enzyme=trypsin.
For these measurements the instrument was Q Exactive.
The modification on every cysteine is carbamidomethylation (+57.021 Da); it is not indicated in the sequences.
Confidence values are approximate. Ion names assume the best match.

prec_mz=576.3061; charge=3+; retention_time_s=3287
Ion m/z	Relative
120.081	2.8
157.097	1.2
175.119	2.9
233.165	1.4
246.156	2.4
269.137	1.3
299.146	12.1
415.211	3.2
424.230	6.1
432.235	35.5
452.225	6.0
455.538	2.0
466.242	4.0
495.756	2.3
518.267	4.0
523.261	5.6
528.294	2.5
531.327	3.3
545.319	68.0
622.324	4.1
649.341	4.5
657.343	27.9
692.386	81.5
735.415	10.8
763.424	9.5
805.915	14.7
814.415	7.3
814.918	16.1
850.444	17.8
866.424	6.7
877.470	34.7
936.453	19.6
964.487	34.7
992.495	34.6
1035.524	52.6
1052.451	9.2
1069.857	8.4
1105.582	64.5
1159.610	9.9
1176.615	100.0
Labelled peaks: {"175.119": "y1 +R", "246.156": "y2 +A", "432.235": "y3 +W", "545.319": "y4 +L", "692.386": "y5 +F", "763.424": "y6 +A", "877.470": "y7 +N", "992.495": "y8 +D", "1105.582": "y9 +L", "1176.615": "y10 +A", "657.343": "y11 2+ +H", "814.415": "y15 2+", "157.097": "b2 +VG", "622.324": "b7", "735.415": "b8 +L", "850.444": "b9 +D", "964.487": "b10 +N", "1035.524": "b11 +A", "518.267": "b11 2+", "415.211": "y3-NH3", "528.294": "y4-NH3", "805.915": "y15-NH3 2+", "120.081": "imm F"}
Sequences that fit:
1. VGGSLHALDNAFLWAR, probability 0.99
Modifications: none
Matched intensity: 84%
Cleavages seen: 13 of 15
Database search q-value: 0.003
Measured neutral mass: 1725.896 Da
Specificity: one end was not made by the enzyme
Order not shown by the fragments: G3-L5